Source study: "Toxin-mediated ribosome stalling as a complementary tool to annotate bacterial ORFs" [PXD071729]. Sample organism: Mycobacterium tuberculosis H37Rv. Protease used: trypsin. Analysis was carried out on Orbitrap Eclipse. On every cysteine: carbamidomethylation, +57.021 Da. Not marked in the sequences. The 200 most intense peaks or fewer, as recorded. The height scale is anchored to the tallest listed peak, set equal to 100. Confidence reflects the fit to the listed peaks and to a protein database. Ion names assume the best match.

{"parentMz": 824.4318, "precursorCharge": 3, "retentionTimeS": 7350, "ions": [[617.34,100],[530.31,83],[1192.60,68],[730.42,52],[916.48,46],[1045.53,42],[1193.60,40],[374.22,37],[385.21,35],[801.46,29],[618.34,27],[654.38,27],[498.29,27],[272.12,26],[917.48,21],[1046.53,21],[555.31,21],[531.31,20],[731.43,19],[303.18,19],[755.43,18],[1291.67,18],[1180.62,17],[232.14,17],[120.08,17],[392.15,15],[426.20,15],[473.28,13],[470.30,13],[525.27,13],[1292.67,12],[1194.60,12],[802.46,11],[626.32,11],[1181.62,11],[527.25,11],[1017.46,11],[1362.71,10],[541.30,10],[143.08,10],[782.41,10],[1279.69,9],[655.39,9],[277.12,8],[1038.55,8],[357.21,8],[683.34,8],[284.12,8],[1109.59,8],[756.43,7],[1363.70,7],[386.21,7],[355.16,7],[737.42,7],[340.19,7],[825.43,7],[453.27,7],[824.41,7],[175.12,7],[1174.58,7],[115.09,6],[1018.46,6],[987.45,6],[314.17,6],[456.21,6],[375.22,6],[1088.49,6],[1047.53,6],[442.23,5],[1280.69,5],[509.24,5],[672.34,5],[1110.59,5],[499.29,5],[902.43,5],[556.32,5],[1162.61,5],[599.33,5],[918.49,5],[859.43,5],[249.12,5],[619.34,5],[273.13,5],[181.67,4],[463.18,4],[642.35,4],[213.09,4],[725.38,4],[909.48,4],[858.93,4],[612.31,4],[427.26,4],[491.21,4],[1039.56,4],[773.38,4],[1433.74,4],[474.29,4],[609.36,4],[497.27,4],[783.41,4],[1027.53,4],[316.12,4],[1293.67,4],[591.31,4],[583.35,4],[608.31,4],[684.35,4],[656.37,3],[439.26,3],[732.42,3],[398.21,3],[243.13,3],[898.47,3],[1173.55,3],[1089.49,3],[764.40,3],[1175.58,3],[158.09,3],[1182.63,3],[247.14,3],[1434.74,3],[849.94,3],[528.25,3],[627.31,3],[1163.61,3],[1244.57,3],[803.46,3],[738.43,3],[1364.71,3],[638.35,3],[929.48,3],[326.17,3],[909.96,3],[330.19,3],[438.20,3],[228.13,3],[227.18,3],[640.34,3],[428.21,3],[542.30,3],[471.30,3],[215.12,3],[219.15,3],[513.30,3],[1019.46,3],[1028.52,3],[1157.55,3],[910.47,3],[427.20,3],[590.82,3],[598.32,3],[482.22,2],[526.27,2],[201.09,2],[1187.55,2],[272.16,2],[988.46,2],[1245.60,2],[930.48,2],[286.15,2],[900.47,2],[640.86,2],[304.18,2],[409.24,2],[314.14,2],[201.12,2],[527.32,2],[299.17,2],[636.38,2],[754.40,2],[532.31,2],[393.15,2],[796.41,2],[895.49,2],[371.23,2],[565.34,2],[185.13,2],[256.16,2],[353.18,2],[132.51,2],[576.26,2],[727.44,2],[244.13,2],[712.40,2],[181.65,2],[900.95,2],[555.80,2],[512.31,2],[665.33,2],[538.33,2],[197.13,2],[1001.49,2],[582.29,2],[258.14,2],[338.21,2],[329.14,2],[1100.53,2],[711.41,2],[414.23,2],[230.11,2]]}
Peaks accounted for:
m/z 175.12: y1+ +R
m/z 232.14: y2+ +G
m/z 303.18: y3+ +A
m/z 374.22: y4+ +A
m/z 473.28: y5+ +V
m/z 530.31: y6+ +G
m/z 617.34: y7+ +S
m/z 730.42: y8+ +L
m/z 801.46: y9+ +A
m/z 916.48: y10+ +D
m/z 1045.53: y11+ +E
m/z 1192.60: y12+ +F
m/z 1291.67: y13+ +V
m/z 1362.71: y14+ +A
m/z 1433.74: y15+ +A
m/z 858.93: y18++ +PDA
m/z 143.08: b2+ +AA
m/z 272.12: b3+ +E
m/z 385.21: b4+ +L
m/z 498.29: b5+ +L
m/z 555.31: b6+ +G
m/z 654.38: b7+ +V
m/z 755.43: b8+ +T
m/z 1038.55: b11+ +PDA
m/z 1109.59: b12+ +A
m/z 1180.62: b13+ +A
m/z 1279.69: b14+ +V
m/z 158.09: y1-NH3+
m/z 215.12: y2-NH3+
m/z 286.15: y3-NH3+
m/z 599.33: y7-H2O+
m/z 712.40: y8-H2O+
m/z 1027.53: y11-H2O+
m/z 1174.58: y12-H2O+
m/z 636.38: b7-H2O+
m/z 737.42: b8-H2O+
m/z 1162.61: b13-H2O+
m/z 115.09: a2+
m/z 244.13: a3+
m/z 357.21: a4+
m/z 470.30: a5+
m/z 527.32: a6+
m/z 727.44: a8+
m/z 185.13: internal-AL
m/z 201.09: internal-AE
m/z 201.12: internal-VT
m/z 213.09: internal-PD
m/z 219.15: internal-VF-CO
m/z 227.18: internal-LL
m/z 228.13: internal-GVA
m/z 243.13: internal-EL
m/z 247.14: internal-VF
m/z 249.12: internal-FE-CO
m/z 258.14: internal-GVT
m/z 277.12: internal-FE
m/z 284.12: internal-PDA
m/z 299.17: internal-GVAA
m/z 314.14: internal-TPD
m/z 314.17: internal-AEL
m/z 316.12: internal-EDA
m/z 329.14: internal-DAAA
m/z 355.16: internal-PDAA
m/z 371.23: internal-LGVT
m/z 392.15: internal-FED
m/z 426.20: internal-PDAAA
m/z 427.26: internal-AELL
m/z 463.18: internal-FEDA
m/z 491.21: internal-VFED
m/z 525.27: internal-PDAAAV
m/z 120.08: imm. F
m/z 273.13: b3+ isotope
m/z 304.18: y3+ isotope
m/z 375.22: y4+ isotope
m/z 386.21: b4+ isotope
m/z 393.15: internal-FED isotope
m/z 427.20: internal-PDAAA isotope
m/z 471.30: a5+ isotope
m/z 474.29: y5+ isotope
m/z 499.29: b5+ isotope
m/z 526.27: internal-PDAAAV isotope
m/z 531.31: y6+ isotope
m/z 532.31: y6+ 2nd isotope
m/z 556.32: b6+ isotope
m/z 618.34: y7+ isotope
m/z 619.34: y7+ 2nd isotope
m/z 655.39: b7+ isotope
m/z 731.43: y8+ isotope
m/z 738.43: b8-H2O+ isotope
m/z 756.43: b8+ isotope
m/z 802.46: y9+ isotope
m/z 803.46: y9+ 2nd isotope
m/z 859.43: y18++ isotope
m/z 917.48: y10+ isotope
m/z 918.49: y10+ 2nd isotope
m/z 1028.52: y11-H2O+ isotope
m/z 1039.56: b11+ isotope
m/z 1046.53: y11+ isotope
m/z 1047.53: y11+ 2nd isotope
m/z 1110.59: b12+ isotope
m/z 1163.61: b13-H2O+ isotope
m/z 1175.58: y12-H2O+ isotope
m/z 1181.62: b13+ isotope
m/z 1182.63: b13+ 2nd isotope
m/z 1193.60: y12+ isotope
m/z 1194.60: y12+ 2nd isotope
m/z 1280.69: b14+ isotope
m/z 1292.67: y13+ isotope
m/z 1293.67: y13+ 2nd isotope
m/z 1363.70: y14+ isotope
m/z 1364.71: y14+ 2nd isotope
m/z 1434.74: y15+ isotope
Peptide call: AAELLGVTPDAAAVFEDALSGVAAGR
How sure: confident, 99%
Elemental formula: C108H175N29O37
Share of listed intensity explained: 80%
Cleavages seen: 22 of 25
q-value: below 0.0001
From protein: Beta-phosphoglucomutase (Rv3400, P9WKZ7)
Protein positions: 199-224
Organism: Mycobacterium tuberculosis
Order not fixed by the main ion series: P9-A11